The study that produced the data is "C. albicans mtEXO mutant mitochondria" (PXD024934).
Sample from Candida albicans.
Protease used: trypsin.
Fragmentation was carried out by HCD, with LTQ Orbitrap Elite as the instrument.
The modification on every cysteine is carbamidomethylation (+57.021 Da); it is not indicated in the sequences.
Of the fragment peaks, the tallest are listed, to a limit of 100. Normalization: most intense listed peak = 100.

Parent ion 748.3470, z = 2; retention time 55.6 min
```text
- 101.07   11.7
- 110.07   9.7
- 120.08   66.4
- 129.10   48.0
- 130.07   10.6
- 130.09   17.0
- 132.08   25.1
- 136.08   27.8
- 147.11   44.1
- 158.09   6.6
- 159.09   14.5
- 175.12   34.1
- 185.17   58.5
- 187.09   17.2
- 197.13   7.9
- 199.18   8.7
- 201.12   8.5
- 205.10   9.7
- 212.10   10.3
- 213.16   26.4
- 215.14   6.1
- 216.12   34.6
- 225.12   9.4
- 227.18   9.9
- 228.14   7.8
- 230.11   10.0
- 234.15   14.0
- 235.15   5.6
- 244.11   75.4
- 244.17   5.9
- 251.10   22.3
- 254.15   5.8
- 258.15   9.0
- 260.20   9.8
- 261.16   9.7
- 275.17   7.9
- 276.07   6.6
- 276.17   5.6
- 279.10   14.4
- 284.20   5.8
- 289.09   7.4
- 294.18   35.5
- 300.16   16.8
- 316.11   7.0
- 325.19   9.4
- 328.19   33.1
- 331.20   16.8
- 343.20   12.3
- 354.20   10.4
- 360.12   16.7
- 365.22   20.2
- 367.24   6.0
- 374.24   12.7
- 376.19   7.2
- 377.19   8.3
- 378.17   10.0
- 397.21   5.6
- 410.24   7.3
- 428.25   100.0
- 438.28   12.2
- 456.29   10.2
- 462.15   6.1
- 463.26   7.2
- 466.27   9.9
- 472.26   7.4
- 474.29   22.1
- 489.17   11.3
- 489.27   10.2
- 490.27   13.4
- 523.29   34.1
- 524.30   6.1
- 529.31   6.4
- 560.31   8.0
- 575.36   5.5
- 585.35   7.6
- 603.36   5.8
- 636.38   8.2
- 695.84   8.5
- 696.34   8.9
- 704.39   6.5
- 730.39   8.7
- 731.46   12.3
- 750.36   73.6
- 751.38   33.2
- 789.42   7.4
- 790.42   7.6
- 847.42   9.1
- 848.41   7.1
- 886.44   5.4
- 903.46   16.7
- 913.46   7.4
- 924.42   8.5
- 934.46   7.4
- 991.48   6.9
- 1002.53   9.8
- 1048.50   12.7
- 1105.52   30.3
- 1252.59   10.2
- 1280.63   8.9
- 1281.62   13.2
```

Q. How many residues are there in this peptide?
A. 16 residues in total.

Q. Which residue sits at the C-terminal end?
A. That is lysine (K).

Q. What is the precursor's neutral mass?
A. Evaluating 2 × (m/z − 1.00728) gives 1494.679 Da.

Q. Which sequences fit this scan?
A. GWFGGGSGSSSTPPSK - 99%

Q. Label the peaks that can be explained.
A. 147.11 is y1; 234.15 is y2; 331.20 is y3; 428.25 is y4; 529.31 is y5; 847.42 is y9; 934.46 is y10; 991.48 is y11; 1048.50 is y12; 1105.52 is y13; 1252.59 is y14; 244.11 is b2; 129.10 is y1-18; 130.09 is y1-17; 216.12 is a2; 120.08 is Imm-F; 159.09 is Imm-W

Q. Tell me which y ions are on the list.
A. y1, y2, y3, y4, y5, y9, y10, y11, y12, y13 and y14.